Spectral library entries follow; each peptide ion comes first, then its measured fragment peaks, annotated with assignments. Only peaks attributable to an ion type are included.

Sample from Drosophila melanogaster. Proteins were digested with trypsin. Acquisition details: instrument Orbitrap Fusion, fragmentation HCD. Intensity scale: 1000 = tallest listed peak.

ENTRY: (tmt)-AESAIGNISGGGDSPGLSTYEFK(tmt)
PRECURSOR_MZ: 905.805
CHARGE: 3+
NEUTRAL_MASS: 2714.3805
[120.081,41] = F immonium|[136.076,77] = Y immonium|[155.082,111] = int. PG|[230.170,1000] = tag ion|[268.166,57] = int. PGL|[273.212,64] = a1|[301.207,65] = b1|[355.197,37] = int. SPGL|[376.276,671] = y1|[430.251,81] = b2
[517.282,114] = b3|[523.344,280] = y2|[560.326,59] = a4|[570.310,39] = b4-H2O|[588.319,392] = b4|[635.847,45] = y9²⁺|[652.387,202] = y3|[673.408,36] = a5|[701.403,267] = b5|[758.424,179] = b6
[815.451,164] = y4|[844.474,73] = a7|[872.468,457] = b7|[916.499,126] = y5|[957.559,45] = a8|[985.556,139] = b8|[1003.530,254] = y6|[1072.586,81] = b9|[1173.640,51] = y8|[1270.687,111] = y9
Estimated confidence: almost certain

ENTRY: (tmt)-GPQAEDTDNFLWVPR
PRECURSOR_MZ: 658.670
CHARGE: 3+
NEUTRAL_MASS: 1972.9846
[120.081,722] = F immonium|[159.092,287] = W immonium|[175.119,392] = y1|[199.071,106] = int. DT-H2O|[217.082,130] = int. DT|[230.170,589] = tag ion|[255.145,413] = y2-NH3|[272.172,812] = y2|[287.192,209] = b1|[300.171,91] = int. LW
[371.240,420] = y3|[484.308,192] = a3|[512.303,839] = b3|[555.345,253] = a4|[557.320,1000] = y4|[566.314,90] = b4-NH3|[583.340,607] = b4|[670.404,589] = y5|[684.388,110] = a5|[712.383,474] = b5
[817.472,168] = y6|[827.411,468] = b6|[931.516,161] = y7|[1043.485,265] = b8|[1046.543,97] = y8|[1047.545,108] = y8+i|[1157.527,281] = b9
Estimated confidence: almost certain